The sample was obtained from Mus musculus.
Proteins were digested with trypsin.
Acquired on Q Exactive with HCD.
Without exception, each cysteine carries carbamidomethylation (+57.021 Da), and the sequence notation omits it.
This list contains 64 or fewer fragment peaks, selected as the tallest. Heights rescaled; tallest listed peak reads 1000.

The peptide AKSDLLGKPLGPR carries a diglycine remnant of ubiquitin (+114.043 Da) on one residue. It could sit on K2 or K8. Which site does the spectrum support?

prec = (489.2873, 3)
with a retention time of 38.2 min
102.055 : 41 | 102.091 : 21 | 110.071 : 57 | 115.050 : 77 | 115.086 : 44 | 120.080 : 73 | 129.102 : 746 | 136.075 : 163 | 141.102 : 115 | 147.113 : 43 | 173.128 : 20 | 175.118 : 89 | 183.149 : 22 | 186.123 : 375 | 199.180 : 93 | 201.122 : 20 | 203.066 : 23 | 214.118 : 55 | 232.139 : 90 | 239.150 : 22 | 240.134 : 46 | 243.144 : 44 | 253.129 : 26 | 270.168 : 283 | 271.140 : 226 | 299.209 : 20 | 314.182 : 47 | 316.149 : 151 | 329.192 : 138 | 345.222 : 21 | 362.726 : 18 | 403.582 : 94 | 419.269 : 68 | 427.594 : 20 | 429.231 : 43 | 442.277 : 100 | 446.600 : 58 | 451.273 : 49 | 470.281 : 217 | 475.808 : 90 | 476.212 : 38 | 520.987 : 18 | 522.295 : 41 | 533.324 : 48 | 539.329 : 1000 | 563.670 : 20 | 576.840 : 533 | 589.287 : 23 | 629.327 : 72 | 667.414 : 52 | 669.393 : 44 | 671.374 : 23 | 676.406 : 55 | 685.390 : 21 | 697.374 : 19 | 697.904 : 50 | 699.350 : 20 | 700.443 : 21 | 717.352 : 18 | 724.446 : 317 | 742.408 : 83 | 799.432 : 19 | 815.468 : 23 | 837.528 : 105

The modified site is K2, giving AK(gg)SDLLGKPLGPR. K2 accounts for y11(2+) at 576.840, y7 at 724.446 and y8 at 837.528, which K8 cannot do.

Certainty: 99%
Marked peaks: 175.118 y1, 329.192 y3, 442.277 y4, 539.329 y5, 270.168 y5(2+), 724.446 y7, 362.726 y7(2+), 837.528 y8, 419.269 y8(2+), 475.808 y9(2+), 533.324 y10(2+), 576.840 y11(2+), 697.904 y12(2+), 314.182 b2, 629.327 b5, 742.408 b6, 799.432 b7, 186.123 internal GK, 203.066 internal SD, 299.209 internal LGK, 316.149 internal SDL, 429.231 internal SDLL